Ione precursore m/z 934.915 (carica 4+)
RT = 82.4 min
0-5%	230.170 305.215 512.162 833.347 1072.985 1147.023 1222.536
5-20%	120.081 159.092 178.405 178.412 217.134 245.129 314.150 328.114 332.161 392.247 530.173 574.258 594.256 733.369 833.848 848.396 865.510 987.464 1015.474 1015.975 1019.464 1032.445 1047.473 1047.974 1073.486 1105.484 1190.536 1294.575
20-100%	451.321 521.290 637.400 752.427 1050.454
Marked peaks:
- y1, 451.321
- y2, 637.400
- y3, 752.427
- y4, 865.510
- y15(2+), 1047.473
- b1, 392.247
- b2, 521.290
- b4, 733.369
- b5, 848.396
- b7, 1050.454
- b9, 1294.575
- y15-CH4SO(2+), 1015.474
- b7-H2O, 1032.445
- internal PF-CO, 217.134
- internal PF, 245.129
- internal PFS-H2O, 314.150
- internal PDD, 328.114
- internal PFS, 332.161
- internal PDDSD, 530.173
- internal PFSFD, 594.256
- immonium F, 120.081
- immonium W, 159.092
- cleaved tag, 305.215
- y15-CH4SO(2+)+i, 1015.975
- y15(2+)+i, 1047.974
Hits:
* (tmtpro)-SEPDDSDPFSFDGPEIM(ox)GC(cam)TGC(cam)QIDWK(tmtpro) + a sodium ion in place of a proton (+21.982 Da) (site open) (0.40)
Observed mass: 3735.631 Da

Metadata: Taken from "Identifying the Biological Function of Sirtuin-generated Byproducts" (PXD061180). Taxon: Homo sapiens. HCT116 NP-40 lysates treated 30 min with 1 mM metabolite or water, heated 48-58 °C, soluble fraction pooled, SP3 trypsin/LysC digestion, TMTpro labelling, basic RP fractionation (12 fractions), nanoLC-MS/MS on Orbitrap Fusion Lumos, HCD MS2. Recorded for this sample: strain: HCT116; material: cell lysate; extract: soluble fraction after 48-58 °C heat gradient; multiplexed treatments: water control, O-acetyl-ADP-ribose, ADP-ribose, nicotinamide, NAD, AMP (1 mM each). Digestion was done with trypsin. Precursors were fragmented using HCD; instrument: Orbitrap Fusion Lumos.